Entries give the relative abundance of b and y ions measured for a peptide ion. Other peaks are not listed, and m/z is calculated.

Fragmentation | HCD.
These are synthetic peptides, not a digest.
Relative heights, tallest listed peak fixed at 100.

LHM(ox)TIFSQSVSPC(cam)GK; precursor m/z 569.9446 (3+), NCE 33
[147.113:33] y1
[204.134:36] y2
[251.150:71] b2
[306.662:9] b5^2+
[380.197:15] b6^2+
[398.186:28] b3
[499.233:68] b4
[612.317:100] b5
[759.386:53] b6
[846.418:18] b7
[974.476:12] b8
[1061.508:10] b9

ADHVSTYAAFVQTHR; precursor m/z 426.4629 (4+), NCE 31
[156.593:3] y2^2+
[175.119:93] y1
[181.100:100] y4^3+
[214.122:2] y5^3+
[271.146:4] y4^2+
[306.143:4] b6^2+
[312.178:32] y2
[320.680:18] y5^2+
[324.130:13] b3
[394.214:24] y6^2+
[413.226:12] y3
[423.193:6] b8^2+
[423.199:6] b4
[429.733:8] y7^2+
[465.251:38] y8^2+
[506.260:2] y13^3+
[510.231:5] b5
[510.244:5] b14^3+
[532.246:2] b10^2+
[541.284:35] y4
[640.353:18] y5
[774.342:10] b7
[787.421:4] y6
[845.379:2] b8

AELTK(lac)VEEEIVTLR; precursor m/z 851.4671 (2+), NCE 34
[175.119:48] y1
[201.087:32] b2
[288.203:13] y2
[314.171:9] b3
[389.251:25] y3
[415.219:7] b4
[488.319:19] y4
[601.403:13] y5
[615.335:6] b5
[730.446:14] y6
[859.488:29] y7
[988.531:96] y8
[1087.599:100] y9
[1287.715:42] y10
[1388.763:27] y11

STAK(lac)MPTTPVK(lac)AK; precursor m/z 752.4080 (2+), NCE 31
[147.113:7] y1
[189.087:7] b2
[218.150:7] y2
[260.124:3] b3
[418.266:10] y3
[457.271:3] y8^2+
[460.240:37] b4
[517.334:1] y4
[522.792:1] y9^2+
[591.281:8] b5
[614.387:26] y5
[679.355:1] b12^2+
[688.333:4] b6
[715.435:10] y6
[816.483:4] y7
[913.535:100] y8
[1044.576:20] y9
[1244.692:3] y10
[1315.729:1] y11

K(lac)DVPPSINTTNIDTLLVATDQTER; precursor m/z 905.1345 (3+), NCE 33
[175.119:41] y1
[304.162:7] y2
[316.150:43] b2
[415.219:50] b3
[533.268:23] y4
[563.293:25] b10^2+
[648.295:16] y5
[749.342:51] y6
[809.440:22] b7
[820.380:78] y7
[919.448:100] y8
[923.483:16] b8
[1032.532:47] y9
[1239.622:11] b11
[1361.691:26] y12

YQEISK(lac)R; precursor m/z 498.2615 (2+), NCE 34
[175.119:13] y1
[288.179:2] y4^2+
[292.129:21] b2
[375.235:4] y2
[416.730:1] y6^2+
[421.172:5] b3
[462.267:30] y3
[534.256:1] b4
[575.351:35] y4
[704.394:100] y5
[832.452:15] y6